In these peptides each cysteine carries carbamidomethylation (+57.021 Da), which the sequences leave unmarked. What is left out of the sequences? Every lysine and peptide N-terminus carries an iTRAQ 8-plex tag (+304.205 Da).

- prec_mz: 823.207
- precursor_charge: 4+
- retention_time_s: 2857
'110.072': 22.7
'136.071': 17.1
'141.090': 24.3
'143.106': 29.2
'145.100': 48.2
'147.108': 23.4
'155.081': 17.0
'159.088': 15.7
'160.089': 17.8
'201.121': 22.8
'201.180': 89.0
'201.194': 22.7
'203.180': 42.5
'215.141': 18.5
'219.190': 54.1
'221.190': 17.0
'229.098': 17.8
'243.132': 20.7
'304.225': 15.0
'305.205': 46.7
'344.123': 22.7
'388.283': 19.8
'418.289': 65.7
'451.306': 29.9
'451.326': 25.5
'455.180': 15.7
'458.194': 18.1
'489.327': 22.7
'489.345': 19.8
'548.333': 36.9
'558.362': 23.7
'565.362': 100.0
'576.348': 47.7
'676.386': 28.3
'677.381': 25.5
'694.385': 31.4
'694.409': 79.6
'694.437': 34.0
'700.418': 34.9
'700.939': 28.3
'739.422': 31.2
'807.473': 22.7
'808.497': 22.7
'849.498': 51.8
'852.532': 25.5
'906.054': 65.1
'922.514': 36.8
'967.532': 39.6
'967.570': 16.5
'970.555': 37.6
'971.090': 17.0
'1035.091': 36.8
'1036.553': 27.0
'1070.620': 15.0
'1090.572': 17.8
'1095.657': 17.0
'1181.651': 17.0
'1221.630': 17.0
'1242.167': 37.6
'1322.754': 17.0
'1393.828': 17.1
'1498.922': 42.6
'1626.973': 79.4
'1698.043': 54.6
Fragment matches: [(451.33, "y1"), (565.36, "y2"), (694.41, "y3"), (807.47, "y4"), (922.51, "y5"), (1036.55, "y6"), (1221.63, "y8"), (418.29, "b1"), (489.33, "b2"), (739.42, "b4"), (967.53, "b6"), (700.42, "b7^2"), (1498.92, "b8"), (1626.97, "b9"), (849.50, "b10^2"), (906.05, "b11^2"), (970.56, "b12^2"), (1035.09, "b13^2"), (1070.62, "b14^2"), (1242.17, "b17^2"), (548.33, "y2-NH3"), (676.39, "y3-H2O"), (677.38, "y3-NH3"), (558.36, "b3-H2O"), (243.13, "internal LE")]
What it could be:
1. LASYLDKVQALEEANNDLENK (99%)
PTMs: only the fixed ones; Monoisotopic mass: 3288.7970 Da; Intensity explained: 49%; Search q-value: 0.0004; Protein: Keratin, type I cytoskeletal 9 (KRT9, P35527); Neutral mass: 3288.799 Da

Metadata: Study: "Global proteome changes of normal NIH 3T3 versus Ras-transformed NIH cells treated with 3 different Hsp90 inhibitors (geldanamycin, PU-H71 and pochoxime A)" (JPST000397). Organism of origin: Mus musculus. Recorded for this sample: material: cultured fibroblast cells; time: 24 h treatment; medium: DMEM with 10% fetal bovine serum; mixed in run: normal NIH-3T3 and Ras-transformed NIH-3T3 cells treated with vehicle (DMSO), geldanamycin, PU-H71 or pochoxime A. Proteins were subjected to digestion with trypsin. Recorded on TripleTOF 5600.